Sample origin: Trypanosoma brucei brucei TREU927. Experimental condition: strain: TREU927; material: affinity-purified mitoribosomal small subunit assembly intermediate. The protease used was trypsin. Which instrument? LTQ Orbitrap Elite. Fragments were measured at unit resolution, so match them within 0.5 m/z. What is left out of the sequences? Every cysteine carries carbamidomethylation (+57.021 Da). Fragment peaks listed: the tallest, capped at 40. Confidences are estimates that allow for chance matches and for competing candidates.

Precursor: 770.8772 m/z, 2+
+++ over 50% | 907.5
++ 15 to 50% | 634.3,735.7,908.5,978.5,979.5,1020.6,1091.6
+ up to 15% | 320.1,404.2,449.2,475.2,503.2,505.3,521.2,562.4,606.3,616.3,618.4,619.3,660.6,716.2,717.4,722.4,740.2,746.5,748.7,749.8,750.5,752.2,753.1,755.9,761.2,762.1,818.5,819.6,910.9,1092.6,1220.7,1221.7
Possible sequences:
1. EIDYLPYTDLNGK (weak, 60%)
Labelled peaks:
| m/z | ion |
|---|---|
| 503.2 | b(4)-H2O |
| 521.2 | b(4) |
| 606.3 | a(5) |
| 616.3 | b(5)-H2O |
| 634.3 | b(5) |
| 907.5 | y(8) |
| 908.5 | y(8) M+1 |
| 1020.6 | y(9) |